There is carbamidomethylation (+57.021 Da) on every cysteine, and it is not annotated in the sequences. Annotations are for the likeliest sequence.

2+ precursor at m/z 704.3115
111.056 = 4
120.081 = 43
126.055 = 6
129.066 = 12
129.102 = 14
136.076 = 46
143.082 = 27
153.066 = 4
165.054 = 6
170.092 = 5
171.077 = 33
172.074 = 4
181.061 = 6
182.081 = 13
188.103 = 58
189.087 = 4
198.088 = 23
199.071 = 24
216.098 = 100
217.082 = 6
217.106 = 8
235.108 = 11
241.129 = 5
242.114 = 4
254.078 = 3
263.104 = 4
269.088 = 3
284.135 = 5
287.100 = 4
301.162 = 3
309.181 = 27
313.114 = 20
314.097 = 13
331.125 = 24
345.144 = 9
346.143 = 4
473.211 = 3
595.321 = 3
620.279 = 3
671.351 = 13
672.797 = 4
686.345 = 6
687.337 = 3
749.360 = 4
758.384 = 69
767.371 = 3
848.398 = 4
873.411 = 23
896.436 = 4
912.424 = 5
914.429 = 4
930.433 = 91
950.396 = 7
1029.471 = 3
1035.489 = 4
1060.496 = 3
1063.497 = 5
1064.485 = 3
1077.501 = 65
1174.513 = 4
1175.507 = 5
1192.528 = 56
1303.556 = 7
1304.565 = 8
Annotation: 120.081 imm F, 136.076 imm Y, 182.081 y1, 188.103 a2, 189.087 internal-TD-CO, 198.088 b2-H2O, 199.071 b2-NH3, 216.098 b2, 217.082 internal-TD, 235.108 internal-DF-CO, 263.104 internal-DF, 301.162 internal-SGR, 313.114 b3-H2O, 314.097 b3-NH3, 331.125 b3, 345.144 y2, 671.351 y5, 758.384 y6, 873.411 y7, 912.424 y8-H2O, 930.433 y8, 950.396 b9, 1077.501 y9, 1174.513 y10-H2O, 1175.507 y10-NH3, 1192.528 y10
Putative IDs:
1) NTDFGDSGRLYY 99%
Intensity explained: 74% | Backbone bonds with an ion: 9 of 11 | Measured neutral mass: 1406.608 Da | Order not shown by the fragments: N1-T2, G8-R9

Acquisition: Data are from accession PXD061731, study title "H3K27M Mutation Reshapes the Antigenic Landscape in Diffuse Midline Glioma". The sample originates from Homo sapiens. The study asks how the H3K27M histone mutation shapes HLA class I peptide presentation in paediatric diffuse midline glioma. Patient-derived H3K27M-mutant cell lines and isogenic lines with the mutant allele knocked out were profiled by immunopeptidomics, basal and after IFN-gamma stimulation. This subset holds the untreated BT245 parental and knockout samples, each as two acetonitrile fraction pools. Cell pellets lysed in CHAPS buffer; HLA-I complexes immunoprecipitated with W6/32 on magnetic protein A beads; acid elution, C18 cleanup, stepwise acetonitrile fractions pooled into three pools; nanoLC C18 90-min gradient, Orbitrap Exploris 480 DDA, HCD. Conditions of this sample: strain: BT245; material: cells; genotype: H3K27M mutant (parental); health: diffuse midline glioma, H3K27-altered; treatment: untreated; medium: tumour stem medium; extract: HLA class I immunoprecipitation (W6/32). The peptides under study were measured in the absence of a protease digestion step. Spectra were recorded on Orbitrap Exploris 480 using HCD fragmentation.